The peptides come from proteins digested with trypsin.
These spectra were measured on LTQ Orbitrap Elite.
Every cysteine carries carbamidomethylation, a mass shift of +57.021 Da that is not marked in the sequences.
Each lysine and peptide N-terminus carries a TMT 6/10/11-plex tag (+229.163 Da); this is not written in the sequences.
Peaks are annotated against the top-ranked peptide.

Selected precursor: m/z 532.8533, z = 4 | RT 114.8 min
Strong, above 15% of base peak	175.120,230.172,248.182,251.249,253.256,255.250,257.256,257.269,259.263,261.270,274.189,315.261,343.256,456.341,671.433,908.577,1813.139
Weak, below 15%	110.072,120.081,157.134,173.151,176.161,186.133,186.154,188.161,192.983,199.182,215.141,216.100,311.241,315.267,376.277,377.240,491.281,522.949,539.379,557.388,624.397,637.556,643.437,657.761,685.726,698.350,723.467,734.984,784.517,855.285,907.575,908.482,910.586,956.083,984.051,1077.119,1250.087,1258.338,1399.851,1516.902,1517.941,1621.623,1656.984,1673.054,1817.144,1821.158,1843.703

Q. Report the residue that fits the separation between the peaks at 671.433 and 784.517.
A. Observed difference: 113.084. Matching residue: leucine or isoleucine (L/I). Residue mass: 113.084.

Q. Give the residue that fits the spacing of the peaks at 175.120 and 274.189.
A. Gap 99.069: valine (V), residue mass 99.068.

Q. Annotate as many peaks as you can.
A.
- 175.12: y1 +R
- 274.19: y2 +V
- 1673.05: y10
- 343.26: b1 +L
- 456.34: b2 +I
- 557.39: b3 +T
- 671.43: b4 +N
- 784.52: b5 +L
- 539.38: b3-H2O
- 315.26: a1
- 643.44: a4
- 230.17: cleaved tag

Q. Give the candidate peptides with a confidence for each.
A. LITNLINKKEVR 0.99